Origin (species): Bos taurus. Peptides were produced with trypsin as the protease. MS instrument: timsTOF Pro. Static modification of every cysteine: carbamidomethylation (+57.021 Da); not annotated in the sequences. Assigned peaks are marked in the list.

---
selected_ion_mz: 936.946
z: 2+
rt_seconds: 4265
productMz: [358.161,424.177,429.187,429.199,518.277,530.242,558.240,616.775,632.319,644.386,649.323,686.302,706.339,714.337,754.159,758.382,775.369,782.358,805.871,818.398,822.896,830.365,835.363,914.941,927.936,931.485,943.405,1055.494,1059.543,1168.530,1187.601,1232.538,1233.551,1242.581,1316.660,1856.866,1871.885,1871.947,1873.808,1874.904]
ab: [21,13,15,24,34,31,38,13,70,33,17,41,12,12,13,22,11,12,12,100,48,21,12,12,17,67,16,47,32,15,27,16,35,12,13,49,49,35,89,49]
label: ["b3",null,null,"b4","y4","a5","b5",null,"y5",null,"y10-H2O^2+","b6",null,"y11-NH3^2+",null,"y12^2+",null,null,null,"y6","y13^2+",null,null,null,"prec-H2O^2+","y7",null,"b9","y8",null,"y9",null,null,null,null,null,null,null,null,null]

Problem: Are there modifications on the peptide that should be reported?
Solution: The answer is no.

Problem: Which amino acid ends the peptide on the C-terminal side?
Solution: Lysine (K).

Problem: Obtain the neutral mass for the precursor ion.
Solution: 1871.877 Da [(m/z − 1.00728) × 2].

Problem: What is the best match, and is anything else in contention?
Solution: DLEAEQQQLWNEELK 99%

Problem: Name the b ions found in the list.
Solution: b3, b4, b5, b6 and b9.